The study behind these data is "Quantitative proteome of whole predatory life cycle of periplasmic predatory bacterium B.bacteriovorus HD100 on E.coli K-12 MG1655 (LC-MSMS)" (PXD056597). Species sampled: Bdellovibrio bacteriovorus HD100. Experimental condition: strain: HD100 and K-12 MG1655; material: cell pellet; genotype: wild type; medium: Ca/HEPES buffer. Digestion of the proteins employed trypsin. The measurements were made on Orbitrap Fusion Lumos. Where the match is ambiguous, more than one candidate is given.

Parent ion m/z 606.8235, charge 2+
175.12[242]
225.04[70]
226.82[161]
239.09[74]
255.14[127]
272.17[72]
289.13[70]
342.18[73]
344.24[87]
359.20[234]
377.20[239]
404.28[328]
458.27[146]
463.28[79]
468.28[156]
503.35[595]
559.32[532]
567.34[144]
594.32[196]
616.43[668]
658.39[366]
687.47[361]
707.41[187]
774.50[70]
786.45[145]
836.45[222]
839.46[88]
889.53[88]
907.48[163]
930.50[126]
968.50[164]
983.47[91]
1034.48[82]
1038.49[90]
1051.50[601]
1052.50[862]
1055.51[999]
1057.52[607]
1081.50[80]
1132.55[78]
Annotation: y1 +R (175.12), y3 +AM (377.20), b2 +(+304.21)-SA (463.28), b3 +M (594.32), b4 +L (707.41), b5 +E (836.45), b6 +A (907.48), y2-17 (289.13)
Plausible peptides:
1. (+304.21)-SAMLEAMR, strong
Modifications: a TMTpro tag on the N-terminus
Chemical formula: C44[13C]7H90N12[15N]2O15S2
Bonds covered: 6 of 7
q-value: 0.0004
Organism: Bdellovibrio bacteriovorus
Precursor neutral mass: 1211.632 Da
Residues whose order the peaks leave open: S1-A2